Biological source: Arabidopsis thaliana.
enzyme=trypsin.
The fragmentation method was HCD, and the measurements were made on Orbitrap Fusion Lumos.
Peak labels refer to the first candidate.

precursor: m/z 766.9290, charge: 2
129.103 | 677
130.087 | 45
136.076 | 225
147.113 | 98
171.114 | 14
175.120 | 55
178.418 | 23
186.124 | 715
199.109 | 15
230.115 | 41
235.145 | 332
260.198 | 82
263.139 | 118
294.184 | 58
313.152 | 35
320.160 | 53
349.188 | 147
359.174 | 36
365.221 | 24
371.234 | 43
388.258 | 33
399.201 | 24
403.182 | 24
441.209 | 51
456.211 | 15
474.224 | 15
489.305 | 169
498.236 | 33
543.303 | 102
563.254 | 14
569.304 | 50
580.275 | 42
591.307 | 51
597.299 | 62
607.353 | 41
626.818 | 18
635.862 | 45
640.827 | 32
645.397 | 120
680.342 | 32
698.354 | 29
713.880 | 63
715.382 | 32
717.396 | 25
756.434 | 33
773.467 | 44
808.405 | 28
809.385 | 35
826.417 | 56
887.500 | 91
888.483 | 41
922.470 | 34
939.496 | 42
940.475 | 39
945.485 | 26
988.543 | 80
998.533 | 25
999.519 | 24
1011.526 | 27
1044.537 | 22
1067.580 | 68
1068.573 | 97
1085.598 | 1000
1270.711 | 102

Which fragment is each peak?
147.113 y1 +K; 260.198 y2 +L; 388.258 y3 +Q; 489.305 y4 +T; 645.397 y6 +GV; 773.467 y7 +Q; 887.500 y8 +N; 988.543 y9 +T; 1085.598 y10 +P; 543.303 y10^2; 607.353 y11^2 +K; 1270.711 y12 +G; 635.862 y12^2; 717.396 y13^2 +Y; 263.139 b2 +VY; 320.160 b3 +G; 945.485 b9; 1044.537 b10 +V; 129.103 y1-18; 130.087 y1-17; 371.234 y3-17; 756.434 y7-17; 1067.580 y10-18; 1068.573 y10-17; 235.145 a2; 171.114 internal-PT-28; 186.124 internal-GK; 199.109 internal-PT; 230.115 internal-TQ; 313.152 internal-PTN; 349.188 internal-YGK; 399.201 internal-NQGV; 441.209 internal-PTNQ; 498.236 internal-PTNQG; 597.299 internal-PTNQGV; 136.076 imm(Y)

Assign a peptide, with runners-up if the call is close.
VYGKPTNQGVTQLK
Confidence in the match: confident
Competing matches: -

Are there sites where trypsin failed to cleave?
Missed sites: 0.

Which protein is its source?
Large ribosomal subunit protein eL15z (RPL15A, O23515), residues 80 to 93 (shared; other genes: 2).